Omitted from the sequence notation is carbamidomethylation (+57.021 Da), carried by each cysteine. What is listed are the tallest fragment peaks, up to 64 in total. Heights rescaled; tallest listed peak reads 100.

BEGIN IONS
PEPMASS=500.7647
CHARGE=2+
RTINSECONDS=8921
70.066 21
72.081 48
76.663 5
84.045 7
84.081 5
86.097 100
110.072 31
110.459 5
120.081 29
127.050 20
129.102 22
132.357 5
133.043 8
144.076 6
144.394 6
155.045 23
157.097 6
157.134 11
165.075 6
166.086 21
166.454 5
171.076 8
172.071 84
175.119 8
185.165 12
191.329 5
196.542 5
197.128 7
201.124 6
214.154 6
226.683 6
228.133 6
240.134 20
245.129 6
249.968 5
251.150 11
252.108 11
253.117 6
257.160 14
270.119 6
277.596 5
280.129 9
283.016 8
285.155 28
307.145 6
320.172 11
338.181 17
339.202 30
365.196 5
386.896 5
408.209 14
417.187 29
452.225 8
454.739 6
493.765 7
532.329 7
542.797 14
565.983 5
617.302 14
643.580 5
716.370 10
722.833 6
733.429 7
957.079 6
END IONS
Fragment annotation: 166.09 is y1 +F | 280.13 is y2 +N | 417.19 is y3 +H | 617.30 is y5 +SI | 716.37 is y6 +V | 172.07 is b2 +GN | 285.16 is b3 +L | 155.05 is b2-17 | 144.08 is a2 | 257.16 is a3 | 201.12 is internal-SI | 228.13 is internal-NL | 251.15 is internal-IH | 252.11 is internal-HN | 320.17 is internal-SIH-18 | 338.18 is internal-SIH | 452.23 is internal-SIHN | 72.08 is Imm-V | 86.10 is Imm-L/I | 110.07 is Imm-H | 120.08 is Imm-F
Proposed peptides:
* GNLVSIHNF: confident, 99%
Modified residues: none
Theoretical neutral mass: 999.5138 Da
Precursor error: +1.1 ppm
Specificity: one end was not made by the enzyme
Order not fixed by the main ion series: G1-N2, S5-I6

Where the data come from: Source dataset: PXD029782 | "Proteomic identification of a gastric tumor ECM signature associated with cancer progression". Organism: Homo sapiens. The sample: material: normal distant gastric mucosa ECM (decellularized); clinical group: gastric adenocarcinoma patient. Cleaved with trypsin. How were the spectra acquired? On Q Exactive, using HCD.